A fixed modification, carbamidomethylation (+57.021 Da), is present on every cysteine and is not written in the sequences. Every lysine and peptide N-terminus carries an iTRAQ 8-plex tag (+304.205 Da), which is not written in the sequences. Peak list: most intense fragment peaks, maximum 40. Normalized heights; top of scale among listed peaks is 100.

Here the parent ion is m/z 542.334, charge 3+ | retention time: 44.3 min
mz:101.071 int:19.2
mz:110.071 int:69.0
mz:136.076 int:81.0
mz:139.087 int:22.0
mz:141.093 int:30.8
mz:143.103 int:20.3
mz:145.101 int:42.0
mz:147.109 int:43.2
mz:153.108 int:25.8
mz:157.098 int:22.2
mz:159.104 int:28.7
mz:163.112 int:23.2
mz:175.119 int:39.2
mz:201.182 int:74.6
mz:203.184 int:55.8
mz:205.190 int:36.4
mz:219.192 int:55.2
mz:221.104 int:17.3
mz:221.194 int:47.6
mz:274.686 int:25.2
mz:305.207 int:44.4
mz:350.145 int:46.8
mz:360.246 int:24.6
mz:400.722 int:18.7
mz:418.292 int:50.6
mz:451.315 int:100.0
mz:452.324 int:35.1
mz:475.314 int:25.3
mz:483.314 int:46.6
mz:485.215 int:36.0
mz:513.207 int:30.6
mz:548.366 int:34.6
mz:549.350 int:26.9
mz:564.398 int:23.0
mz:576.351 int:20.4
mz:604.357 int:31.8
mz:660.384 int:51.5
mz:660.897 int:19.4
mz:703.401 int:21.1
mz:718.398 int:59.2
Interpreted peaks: 175.119 = y1 +R, 660.384 = y5, 604.357 = y7²⁺ +KD, 418.292 = b1 +L, 483.314 = b3²⁺ +KD, 576.351 = b4²⁺ +W
Assignment: LKDWLVSR (95%)
Chemical formula: C61[13C]14H125N19[15N]2O18
Share of listed intensity explained: 16%
Backbone bonds with an ion: 4 of 7
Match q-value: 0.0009
Precursor neutral mass: 1623.980 Da
Stretches of unproven order: K2-D3, L5-S7

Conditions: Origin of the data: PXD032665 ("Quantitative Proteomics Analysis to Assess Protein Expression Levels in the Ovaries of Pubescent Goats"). The sample was obtained from Capra hircus. Enzyme: trypsin. Instrument of acquisition: Q Exactive HF.